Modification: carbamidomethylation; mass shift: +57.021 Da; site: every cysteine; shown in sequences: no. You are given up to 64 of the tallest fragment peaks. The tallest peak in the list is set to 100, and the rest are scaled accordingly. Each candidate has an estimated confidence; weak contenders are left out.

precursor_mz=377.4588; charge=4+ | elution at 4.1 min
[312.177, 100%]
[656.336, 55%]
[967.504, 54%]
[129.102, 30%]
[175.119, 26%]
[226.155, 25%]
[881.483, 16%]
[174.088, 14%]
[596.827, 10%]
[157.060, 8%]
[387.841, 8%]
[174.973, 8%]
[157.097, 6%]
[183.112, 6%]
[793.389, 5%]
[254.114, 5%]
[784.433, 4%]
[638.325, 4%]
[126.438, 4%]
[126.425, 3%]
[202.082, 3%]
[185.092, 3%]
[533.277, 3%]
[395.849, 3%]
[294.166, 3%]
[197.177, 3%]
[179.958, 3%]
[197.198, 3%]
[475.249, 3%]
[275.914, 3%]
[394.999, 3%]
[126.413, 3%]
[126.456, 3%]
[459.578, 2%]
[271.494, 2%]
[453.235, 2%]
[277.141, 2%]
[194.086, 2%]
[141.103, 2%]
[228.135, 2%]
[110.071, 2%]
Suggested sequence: INSPKPSSIRDHR (0.90)
Modified residues: none | Formula: C63H107N23O20 | Calculated mass: 1505.8063 Da | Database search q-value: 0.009 | Protein: Uncharacterized protein (SMACR_07974, A0A8S8ZUF5) | Protein positions: 698-710 | Residues the ladder does not order: I1-N2, P4-K5, P6-D11
Interpreted peaks:
- Imm-H, 110.071
- int SP-CO, 157.097
- int NS-CO, 174.088
- y(1), 175.119
- int SP, 185.092
- int NS, 202.082
- int PK, 226.155
- b(2), 228.135
- y(2)-H2O, 294.166
- y(2), 312.177
- y(8)-H2O^2+, 475.249
- y(10)^2+, 596.827
- int PSSIRD, 656.336
- y(8), 967.504

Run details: The sample originates from Sordaria macrospora. Conditions of this sample: strain: R19027 (wild type); genotype: wild type; genome: PRJNA391581; material: mycelium; time: 7 days; medium: BMM liquid medium; method: trypsin digestion, pH 8. The enzyme used for digestion was trypsin.